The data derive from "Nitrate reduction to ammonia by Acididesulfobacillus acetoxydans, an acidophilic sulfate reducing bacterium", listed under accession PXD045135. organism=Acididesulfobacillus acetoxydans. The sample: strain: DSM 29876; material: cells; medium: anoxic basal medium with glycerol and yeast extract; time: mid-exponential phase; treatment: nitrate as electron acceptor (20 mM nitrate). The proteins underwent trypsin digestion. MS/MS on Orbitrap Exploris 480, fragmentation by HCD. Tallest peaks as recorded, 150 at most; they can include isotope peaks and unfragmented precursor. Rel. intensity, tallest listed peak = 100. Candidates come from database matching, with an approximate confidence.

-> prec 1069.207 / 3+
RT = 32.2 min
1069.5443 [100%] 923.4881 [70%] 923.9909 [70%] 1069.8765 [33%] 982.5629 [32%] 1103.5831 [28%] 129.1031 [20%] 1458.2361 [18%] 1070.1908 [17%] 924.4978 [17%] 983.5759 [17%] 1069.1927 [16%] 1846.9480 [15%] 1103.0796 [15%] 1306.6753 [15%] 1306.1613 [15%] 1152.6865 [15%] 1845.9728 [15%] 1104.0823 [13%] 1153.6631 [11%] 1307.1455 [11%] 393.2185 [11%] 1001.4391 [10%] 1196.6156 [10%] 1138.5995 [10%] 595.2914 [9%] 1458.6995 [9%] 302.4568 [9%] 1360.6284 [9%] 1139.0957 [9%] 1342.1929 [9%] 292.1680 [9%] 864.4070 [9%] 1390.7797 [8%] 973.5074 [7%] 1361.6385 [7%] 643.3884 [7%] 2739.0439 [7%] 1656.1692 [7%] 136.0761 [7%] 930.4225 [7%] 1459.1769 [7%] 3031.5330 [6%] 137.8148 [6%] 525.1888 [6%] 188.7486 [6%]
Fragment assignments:
643.3884 → y5
982.5629 → y8
1152.6865 → y10
1390.7797 → y12
1845.9728 → y16
923.4881 → y16++
1103.0796 → y19++
1138.5995 → y20++
1306.1613 → y23++
292.1680 → b2
393.2185 → b3
595.2914 → b5
930.4225 → b8
1001.4391 → b9
1360.6284 → b12
3031.5330 → b27
136.0761 → immonium Y
923.9909 → y16++ isotope
924.4978 → y16++ 2nd isotope
1103.5831 → y19++ isotope
1104.0823 → y19++ 2nd isotope
1139.0957 → y20++ isotope
1361.6385 → b12 isotope
Likeliest peptide: YKTMAGYDAPYVPGWDTHGLPIEQQVIR
ID confidence: 0.90
Mods: none
Monoisotopic mass: 3204.5703 Da
Matched intensity: 52%
Cleavages seen: 11 of 27
From protein: Isoleucine--tRNA ligase (ileS, A0A8S0W560)
Organism: Acididesulfobacillus acetoxydans
Residues the ladder does not order: Y1-K2, M4-A5, G6-D8, P10-V12, P13-D16, T17-H18, G19-L20, P21-E23, Q24-I27